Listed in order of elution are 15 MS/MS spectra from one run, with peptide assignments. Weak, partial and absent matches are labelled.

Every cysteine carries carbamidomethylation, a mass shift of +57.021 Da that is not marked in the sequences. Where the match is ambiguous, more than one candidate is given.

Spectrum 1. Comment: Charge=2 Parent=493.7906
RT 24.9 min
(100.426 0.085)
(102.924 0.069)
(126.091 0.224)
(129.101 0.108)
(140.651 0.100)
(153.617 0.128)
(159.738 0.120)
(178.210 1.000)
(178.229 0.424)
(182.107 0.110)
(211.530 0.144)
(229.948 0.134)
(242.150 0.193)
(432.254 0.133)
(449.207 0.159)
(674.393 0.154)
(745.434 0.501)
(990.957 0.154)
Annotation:
- 432.254: y3
- 674.393: y4
- 745.434: y5
- 242.150: b2
Best candidate: IQAK[+114.0429]KER (confidence 0.75)

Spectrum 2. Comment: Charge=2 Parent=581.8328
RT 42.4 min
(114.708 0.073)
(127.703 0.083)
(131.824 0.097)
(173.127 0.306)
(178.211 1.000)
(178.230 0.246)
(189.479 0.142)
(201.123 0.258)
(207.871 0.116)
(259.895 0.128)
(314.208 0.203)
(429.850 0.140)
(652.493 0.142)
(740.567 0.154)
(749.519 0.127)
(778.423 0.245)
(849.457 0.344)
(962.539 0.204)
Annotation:
- 778.423: y6
- 849.457: y7
- 962.539: y8
- 201.123: b2
- 314.208: b3
- 173.127: a2
Best candidate: TVIAFRAQEK (confidence 0.80)

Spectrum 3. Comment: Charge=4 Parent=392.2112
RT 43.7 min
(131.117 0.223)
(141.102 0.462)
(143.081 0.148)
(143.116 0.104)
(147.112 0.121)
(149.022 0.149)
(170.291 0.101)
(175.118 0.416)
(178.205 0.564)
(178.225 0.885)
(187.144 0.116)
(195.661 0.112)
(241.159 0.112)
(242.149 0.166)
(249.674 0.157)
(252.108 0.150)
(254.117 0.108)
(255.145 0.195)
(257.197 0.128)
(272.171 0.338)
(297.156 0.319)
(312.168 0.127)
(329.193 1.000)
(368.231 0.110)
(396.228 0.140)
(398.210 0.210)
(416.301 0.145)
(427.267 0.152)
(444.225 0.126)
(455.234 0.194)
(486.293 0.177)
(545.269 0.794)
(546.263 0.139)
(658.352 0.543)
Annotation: none
Best candidate: no confident match

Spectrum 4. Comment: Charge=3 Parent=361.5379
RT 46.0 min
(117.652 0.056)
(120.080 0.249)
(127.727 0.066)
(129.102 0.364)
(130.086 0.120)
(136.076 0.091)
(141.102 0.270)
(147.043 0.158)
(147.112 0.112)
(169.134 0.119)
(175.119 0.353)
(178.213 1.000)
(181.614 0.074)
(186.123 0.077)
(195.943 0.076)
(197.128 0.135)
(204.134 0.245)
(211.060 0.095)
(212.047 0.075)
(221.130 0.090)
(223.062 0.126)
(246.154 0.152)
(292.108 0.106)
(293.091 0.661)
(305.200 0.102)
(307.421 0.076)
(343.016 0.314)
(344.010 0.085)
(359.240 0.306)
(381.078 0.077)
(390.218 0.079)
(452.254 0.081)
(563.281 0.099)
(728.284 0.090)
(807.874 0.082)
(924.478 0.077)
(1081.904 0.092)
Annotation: none
Best candidate: none found

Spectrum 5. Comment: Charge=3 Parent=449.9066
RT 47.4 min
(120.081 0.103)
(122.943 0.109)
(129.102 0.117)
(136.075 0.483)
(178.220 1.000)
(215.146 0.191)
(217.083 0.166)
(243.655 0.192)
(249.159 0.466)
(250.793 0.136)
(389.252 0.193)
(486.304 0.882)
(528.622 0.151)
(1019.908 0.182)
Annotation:
- 389.252: y2
- 129.102: b2 2+
Best candidate: KKEADMQQK[+114.0429]K (confidence 0.30); alternatively KKEADMQQKK[+114.0429] (confidence 0.05)

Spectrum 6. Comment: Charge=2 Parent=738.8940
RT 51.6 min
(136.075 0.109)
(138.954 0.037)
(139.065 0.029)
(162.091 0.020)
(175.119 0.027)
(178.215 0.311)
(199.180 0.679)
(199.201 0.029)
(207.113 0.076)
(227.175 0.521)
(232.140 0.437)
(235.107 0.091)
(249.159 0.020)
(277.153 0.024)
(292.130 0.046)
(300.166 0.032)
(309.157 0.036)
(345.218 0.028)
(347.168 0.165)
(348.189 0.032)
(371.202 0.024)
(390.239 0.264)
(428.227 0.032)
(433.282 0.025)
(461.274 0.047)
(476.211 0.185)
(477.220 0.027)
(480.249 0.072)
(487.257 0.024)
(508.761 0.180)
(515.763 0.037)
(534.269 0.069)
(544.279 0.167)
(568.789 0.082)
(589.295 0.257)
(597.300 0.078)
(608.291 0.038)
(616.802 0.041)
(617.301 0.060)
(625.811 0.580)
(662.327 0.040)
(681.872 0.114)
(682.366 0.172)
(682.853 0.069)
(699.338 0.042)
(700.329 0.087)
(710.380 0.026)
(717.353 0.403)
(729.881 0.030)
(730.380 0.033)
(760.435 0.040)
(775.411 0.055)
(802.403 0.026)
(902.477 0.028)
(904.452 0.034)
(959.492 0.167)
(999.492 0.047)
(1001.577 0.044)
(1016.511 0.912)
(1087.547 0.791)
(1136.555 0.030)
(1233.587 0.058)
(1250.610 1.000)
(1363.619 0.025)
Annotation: none
Best candidate: no peptide assigned

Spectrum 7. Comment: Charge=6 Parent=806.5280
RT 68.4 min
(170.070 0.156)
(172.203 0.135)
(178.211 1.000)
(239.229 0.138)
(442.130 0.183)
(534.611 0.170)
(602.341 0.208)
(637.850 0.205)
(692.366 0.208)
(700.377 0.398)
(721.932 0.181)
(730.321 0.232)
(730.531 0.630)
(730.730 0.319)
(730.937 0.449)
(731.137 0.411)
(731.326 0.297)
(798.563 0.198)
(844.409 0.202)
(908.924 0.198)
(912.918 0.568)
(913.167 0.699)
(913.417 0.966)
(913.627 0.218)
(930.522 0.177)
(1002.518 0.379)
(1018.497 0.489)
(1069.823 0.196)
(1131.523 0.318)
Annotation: none
Best candidate: none found

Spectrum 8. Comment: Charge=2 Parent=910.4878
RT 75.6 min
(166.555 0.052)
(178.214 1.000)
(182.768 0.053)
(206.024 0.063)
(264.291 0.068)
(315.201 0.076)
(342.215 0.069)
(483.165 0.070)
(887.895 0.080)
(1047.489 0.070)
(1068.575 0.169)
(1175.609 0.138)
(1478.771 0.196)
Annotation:
- 1478.771: y12
- 342.215: b2
- 1068.575: b8
Best candidate: VK[+114.0429]ENQKNISNLQYK (confidence 0.60)

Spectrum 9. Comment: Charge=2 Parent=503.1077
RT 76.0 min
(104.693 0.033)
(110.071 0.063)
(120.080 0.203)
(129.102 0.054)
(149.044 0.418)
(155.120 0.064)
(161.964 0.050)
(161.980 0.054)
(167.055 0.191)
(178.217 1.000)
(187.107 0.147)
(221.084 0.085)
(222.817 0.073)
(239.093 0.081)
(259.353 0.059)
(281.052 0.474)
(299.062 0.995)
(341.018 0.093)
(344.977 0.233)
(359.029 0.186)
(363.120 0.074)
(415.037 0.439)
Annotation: none
Best candidate: unidentified

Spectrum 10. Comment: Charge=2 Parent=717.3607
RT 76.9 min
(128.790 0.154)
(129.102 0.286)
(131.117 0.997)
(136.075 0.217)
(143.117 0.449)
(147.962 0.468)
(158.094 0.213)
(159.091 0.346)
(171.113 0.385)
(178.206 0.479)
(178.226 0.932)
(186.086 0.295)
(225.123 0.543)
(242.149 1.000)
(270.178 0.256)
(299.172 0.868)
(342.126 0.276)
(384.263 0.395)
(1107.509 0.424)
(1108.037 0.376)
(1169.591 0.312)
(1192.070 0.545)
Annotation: none
Best candidate: unidentified

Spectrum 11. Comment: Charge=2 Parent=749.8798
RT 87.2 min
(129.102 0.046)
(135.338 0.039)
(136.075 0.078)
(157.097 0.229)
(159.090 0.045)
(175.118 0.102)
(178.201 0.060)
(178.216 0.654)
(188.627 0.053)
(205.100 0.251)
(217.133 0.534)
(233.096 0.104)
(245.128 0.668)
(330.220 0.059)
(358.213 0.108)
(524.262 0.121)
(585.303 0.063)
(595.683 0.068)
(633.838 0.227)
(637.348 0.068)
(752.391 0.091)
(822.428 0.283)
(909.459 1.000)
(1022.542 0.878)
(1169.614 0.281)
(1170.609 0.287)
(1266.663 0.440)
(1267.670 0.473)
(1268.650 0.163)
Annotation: none
Best candidate: unassigned

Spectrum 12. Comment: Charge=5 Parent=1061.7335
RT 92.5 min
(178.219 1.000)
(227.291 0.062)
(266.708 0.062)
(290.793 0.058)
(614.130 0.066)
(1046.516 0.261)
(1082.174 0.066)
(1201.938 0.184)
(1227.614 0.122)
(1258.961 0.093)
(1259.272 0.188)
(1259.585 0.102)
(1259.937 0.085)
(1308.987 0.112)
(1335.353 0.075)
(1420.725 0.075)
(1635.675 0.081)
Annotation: none
Best candidate: unassigned

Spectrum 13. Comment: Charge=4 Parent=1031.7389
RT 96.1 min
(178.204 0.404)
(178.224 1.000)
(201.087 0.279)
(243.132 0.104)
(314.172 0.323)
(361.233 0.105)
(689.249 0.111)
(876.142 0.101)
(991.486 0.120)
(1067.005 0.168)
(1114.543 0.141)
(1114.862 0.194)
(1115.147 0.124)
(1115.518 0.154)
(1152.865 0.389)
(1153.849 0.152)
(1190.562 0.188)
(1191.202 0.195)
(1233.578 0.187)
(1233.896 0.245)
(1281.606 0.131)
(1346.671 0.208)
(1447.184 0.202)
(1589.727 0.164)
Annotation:
- 991.486: y8
- 1067.005: y18 2+
- 201.087: b2
- 314.172: b3
Best candidate: EALIEIDYGDLCEDLK[+114.0429]DAQAEEEIKQEMNTLQQK (confidence 0.45); alternatively EALIEIDYGDLCEDLKDAQAEEEIK[+114.0429]QEMNTLQQK (confidence 0.15)

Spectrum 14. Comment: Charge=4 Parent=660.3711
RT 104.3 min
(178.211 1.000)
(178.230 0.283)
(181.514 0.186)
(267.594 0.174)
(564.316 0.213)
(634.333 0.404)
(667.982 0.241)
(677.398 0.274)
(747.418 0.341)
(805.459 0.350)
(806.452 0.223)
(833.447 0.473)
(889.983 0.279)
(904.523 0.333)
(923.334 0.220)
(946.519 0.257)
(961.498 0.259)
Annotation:
- 634.333: y5
- 747.418: y6
- 833.447: b15 2+
- 889.983: b16 2+
- 946.519: b17 2+
Best candidate: LLVDSKDDERVPALNLLICLVSR (confidence 0.60)

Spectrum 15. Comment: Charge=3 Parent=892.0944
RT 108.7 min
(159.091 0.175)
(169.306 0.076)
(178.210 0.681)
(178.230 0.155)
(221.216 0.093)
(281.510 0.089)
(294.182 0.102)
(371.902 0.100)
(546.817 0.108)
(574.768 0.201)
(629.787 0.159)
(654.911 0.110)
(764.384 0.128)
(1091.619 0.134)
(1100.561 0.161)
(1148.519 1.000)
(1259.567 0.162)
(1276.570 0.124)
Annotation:
- 294.182: y6 2+
- 1148.519: b10
- 574.768: b10 2+
Best candidate: VM[+15.9949]DDDMLKLAVGDQGPQEEAGQLAK (confidence 0.30); alternatively VMDDDM[+15.9949]LKLAVGDQGPQEEAGQLAK (confidence 0.30)

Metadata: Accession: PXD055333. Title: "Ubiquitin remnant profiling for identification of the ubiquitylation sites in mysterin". The sample analysed here came from Homo sapiens. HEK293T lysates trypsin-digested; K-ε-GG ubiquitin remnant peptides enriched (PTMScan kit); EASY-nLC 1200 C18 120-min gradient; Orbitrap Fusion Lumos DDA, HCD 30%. Experimental condition: strain: HEK293T; material: cells; genotype: mysterin RING finger and RZ finger mutant (H4014N/H4509A) overexpression; extract: K-ε-GG ubiquitin remnant peptide enrichment. Proteolysis was carried out with trypsin. Spectra were acquired by HCD fragmentation; the instrument was Orbitrap Fusion Lumos.